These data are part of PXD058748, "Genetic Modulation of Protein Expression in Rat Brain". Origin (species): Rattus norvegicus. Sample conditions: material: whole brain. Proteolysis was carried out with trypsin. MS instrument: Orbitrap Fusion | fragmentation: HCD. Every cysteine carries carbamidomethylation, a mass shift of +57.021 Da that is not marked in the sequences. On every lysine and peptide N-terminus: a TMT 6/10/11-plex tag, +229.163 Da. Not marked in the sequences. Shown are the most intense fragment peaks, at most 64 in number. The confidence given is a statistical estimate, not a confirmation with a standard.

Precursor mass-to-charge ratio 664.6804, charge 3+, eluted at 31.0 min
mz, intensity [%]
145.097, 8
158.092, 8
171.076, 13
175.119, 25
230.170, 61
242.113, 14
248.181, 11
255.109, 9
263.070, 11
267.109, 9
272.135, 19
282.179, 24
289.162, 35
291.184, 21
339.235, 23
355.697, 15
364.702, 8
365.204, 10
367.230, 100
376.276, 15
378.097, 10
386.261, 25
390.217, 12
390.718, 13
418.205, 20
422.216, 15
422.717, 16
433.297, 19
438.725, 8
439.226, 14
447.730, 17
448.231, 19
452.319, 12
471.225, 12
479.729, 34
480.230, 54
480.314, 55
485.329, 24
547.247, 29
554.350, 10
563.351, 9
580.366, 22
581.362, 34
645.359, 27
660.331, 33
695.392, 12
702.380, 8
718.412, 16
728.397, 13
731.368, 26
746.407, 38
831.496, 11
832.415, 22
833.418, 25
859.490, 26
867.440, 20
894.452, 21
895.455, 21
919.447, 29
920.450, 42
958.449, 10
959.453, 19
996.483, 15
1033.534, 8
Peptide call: GVVCTLHEGDDFGK
Posterior probability: 0.99
Formula: C81[13C]8H140N20[15N]2O27S | Share of listed intensity explained: 25% | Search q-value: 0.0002
Assigned peaks: 230.17: whole tag | 376.28: y(1) | 386.26: b(2) | 433.30: y(2) | 485.33: b(3) | 580.37: y(3) | 645.36: b(4) | 695.39: y(4) | 718.41: a(5) | 728.40: b(5)-H2O | 746.41: b(5) | 831.50: a(6) | 859.49: b(6) | 867.44: y(6) | 996.48: y(7)
Apparently also in the isolation window: HITM[+15.9949]DDLSTALEENR (3+, m/z 664.00): 175.12: y(1) | 289.16: y(2) | 418.21: y(3) | 480.31: b(2) | 547.25: y(4) | 581.36: b(3) | 660.33: y(5) | 731.37: y(6) | 832.42: y(7) | 919.45: y(8) | 958.45: b(6)